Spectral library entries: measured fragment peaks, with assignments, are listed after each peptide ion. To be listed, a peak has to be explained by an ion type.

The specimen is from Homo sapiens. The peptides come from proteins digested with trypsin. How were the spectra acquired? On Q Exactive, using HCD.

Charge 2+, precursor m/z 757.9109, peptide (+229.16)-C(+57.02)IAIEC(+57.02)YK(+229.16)
136.0756 | 4 imm(Y)
185.1286 | 3 internal-IA
230.1701 | 100 intact tag
362.2059 | 30 a1+
376.2755 | 39 y1+
390.2007 | 75 b1+
475.2918 | 22 a2+
503.2855 | 34 b2+
539.3403 | 17 y2+
546.3264 | 4 a3+
574.3218 | 70 b3+
659.4135 | 6 a4+
687.4052 | 28 b4+
699.3711 | 32 y3+
810.3989 | 3 y4-H2O+
816.4490 | 27 b5+
828.4127 | 33 y4+
941.4962 | 17 y5+
948.4874 | 7 a6+
976.4777 | 12 b6+
1012.5336 | 27 y6+
1125.6217 | 17 y7+
Chance of being right: 99%

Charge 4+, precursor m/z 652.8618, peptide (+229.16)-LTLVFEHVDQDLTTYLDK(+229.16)
120.0809 | 8 imm(F)
136.0759 | 56 imm(Y)
209.1404 | 3 internal-HV-CO
230.1703 | 31 intact tag
237.1341 | 3 internal-HV
244.0934 | 4 internal-DQ
267.1091 | 6 internal-EH
315.2595 | 3 a1+
343.1632 | 2 internal-VDQ
343.2541 | 9 b1+
352.1620 | 3 internal-HVD
359.1204 | 6 internal-DQD
376.2757 | 82 y1+
414.1778 | 3 internal-FEH
444.3016 | 11 b2+
491.3029 | 100 y2+
526.3113 | 2 b7-H2O++
535.3163 | 50 b7++
557.3865 | 27 b3+
584.8492 | 19 b8++
604.3866 | 64 y3+
628.4598 | 3 a4+
642.3636 | 25 b9++
656.4547 | 46 b4+
706.3922 | 15 b10++
754.9020 | 2 b11-H2O++
755.3992 | 11 b11-NH3++
763.9057 | 76 b11++
767.4503 | 16 y4+
803.5245 | 16 b5+
820.4446 | 7 b12++
820.9517 | 8 b12++ isotope
861.9642 | 9 b13-H2O++
868.4979 | 8 y5+
904.5677 | 3 a6+
932.5654 | 54 b6+
1069.6241 | 9 b7+
Chance of being right: 99%